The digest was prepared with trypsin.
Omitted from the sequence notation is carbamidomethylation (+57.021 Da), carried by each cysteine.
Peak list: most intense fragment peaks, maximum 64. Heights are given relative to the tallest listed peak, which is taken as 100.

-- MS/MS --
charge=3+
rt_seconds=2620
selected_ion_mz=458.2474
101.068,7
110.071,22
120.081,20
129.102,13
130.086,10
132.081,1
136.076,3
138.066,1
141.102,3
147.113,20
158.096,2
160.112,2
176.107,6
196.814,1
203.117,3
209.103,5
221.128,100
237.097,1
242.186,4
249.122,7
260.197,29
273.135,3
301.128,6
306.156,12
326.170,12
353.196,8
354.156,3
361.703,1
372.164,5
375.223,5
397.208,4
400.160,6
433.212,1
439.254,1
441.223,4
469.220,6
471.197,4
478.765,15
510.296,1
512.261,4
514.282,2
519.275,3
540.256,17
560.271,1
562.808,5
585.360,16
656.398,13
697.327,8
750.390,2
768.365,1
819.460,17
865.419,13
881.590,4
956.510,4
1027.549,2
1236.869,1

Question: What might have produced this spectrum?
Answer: TFPAHYAPIDIK (prob. 0.99)

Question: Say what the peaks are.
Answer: [(110.071, "H immonium"), (120.081, "F immonium"), (129.102, "y1-H2O"), (130.086, "y1-NH3"), (136.076, "Y immonium"), (147.113, "y1"), (209.103, "internal AH"), (221.128, "a2"), (242.186, "y2-H2O"), (249.122, "b2"), (260.197, "y2"), (273.135, "internal HY-CO"), (301.128, "internal HY"), (306.156, "internal PAH"), (326.170, "internal PID"), (372.164, "internal AHY"), (375.223, "y3"), (397.208, "internal APID"), (439.254, "internal PIDI"), (469.220, "internal PAHY"), (478.765, "y8^2"), (514.282, "y9^2"), (540.256, "internal PAHYA"), (562.808, "y10^2"), (585.360, "y5"), (656.398, "y6"), (819.460, "y7"), (1027.549, "y9")]

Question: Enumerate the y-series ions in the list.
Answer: y1, y2, y3, y5, y6, y7, y8, y9 and y10.

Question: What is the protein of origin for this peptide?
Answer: Pyrroloquinoline quinone-dependent pyranose dehydrogenase beta-propeller domain-containing protein (SMACR_09305, A0A8S8ZWW0), residues 330 to 341.